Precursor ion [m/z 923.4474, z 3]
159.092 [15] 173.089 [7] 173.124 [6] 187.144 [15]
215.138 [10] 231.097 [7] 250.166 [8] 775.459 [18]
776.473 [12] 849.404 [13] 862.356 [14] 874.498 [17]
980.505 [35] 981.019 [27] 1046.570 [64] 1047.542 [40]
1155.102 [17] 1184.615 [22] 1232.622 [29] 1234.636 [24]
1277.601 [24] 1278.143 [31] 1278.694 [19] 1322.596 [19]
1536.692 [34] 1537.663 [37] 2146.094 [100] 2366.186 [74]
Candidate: TATEEDIREEFSQWGDVESVTIVK - 60%; none of these - 40%
Peak annotations: 775.46 is y7 | 1046.57 is y10 | 2366.19 is y20 | 173.09 is b2 | 1536.69 is b13 | 159.09 is imm W

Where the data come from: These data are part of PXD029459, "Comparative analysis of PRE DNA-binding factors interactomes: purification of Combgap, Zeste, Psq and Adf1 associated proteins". The biological source of the sample is Drosophila melanogaster. Experimental condition: strain: S2 cells; material: nuclear extract; extract: immunoprecipitation eluate. The digestion used trypsin. Instrument of acquisition: Orbitrap Fusion Lumos.